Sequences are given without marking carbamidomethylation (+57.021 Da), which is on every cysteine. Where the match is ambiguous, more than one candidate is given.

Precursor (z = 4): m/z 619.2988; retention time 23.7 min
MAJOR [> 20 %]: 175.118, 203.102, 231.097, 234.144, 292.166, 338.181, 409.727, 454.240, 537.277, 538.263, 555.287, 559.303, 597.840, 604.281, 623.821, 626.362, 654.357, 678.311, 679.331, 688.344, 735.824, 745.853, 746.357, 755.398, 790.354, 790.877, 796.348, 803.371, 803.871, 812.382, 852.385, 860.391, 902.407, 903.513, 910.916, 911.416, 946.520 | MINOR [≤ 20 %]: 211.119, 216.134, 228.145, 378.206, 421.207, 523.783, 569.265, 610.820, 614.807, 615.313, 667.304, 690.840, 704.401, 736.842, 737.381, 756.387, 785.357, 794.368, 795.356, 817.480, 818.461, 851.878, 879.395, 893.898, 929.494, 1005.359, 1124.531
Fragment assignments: {"y1": 175.118, "y6^2+": 409.727, "y8^2+": 523.783, "y9^2+": 559.303, "y10^2+": 623.821, "y11^2+": 688.344, "y12^2+": 745.853, "y13^2+": 803.371, "y14^2+": 860.391, "y15^2+": 910.916, "b2": 228.145, "b4": 454.240, "b5": 555.287, "b6": 654.357, "b7": 755.398, "b7^2+": 378.206, "y10-NH3^2+": 615.313, "y11-H2O^2+": 679.331, "y13-H2O^2+": 794.368, "y14-NH3^2+": 851.878, "y15-NH3^2+": 902.407, "b2-NH3": 211.119, "b5-H2O": 537.277, "b5-NH3": 538.263, "a6": 626.362, "internal ET-CO": 203.102, "internal ET": 231.097, "y12^2+ M+1": 746.357, "y13^2+ M+1": 803.871, "y14-NH3^2+ M+1": 852.385, "y15^2+ M+1": 911.416}
Interpretation: ARPETVTNDDEEALDEETKRR (confidence 99%)
Modifications: none; Elemental formula: C99H164N32O42; Calculated monoisotopic mass: 2473.1681 Da; Share of listed intensity explained: 61%; Bond coverage: 13 of 20; Source protein: RNA-binding protein 25 (RBM25, P49756); Protein positions: 183-203; Taxon: Homo sapiens; Measured neutral mass: 2473.166 Da

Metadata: The sample comes from Homo sapiens. Sample conditions: strain: LoVo. Dissociation method: HCD.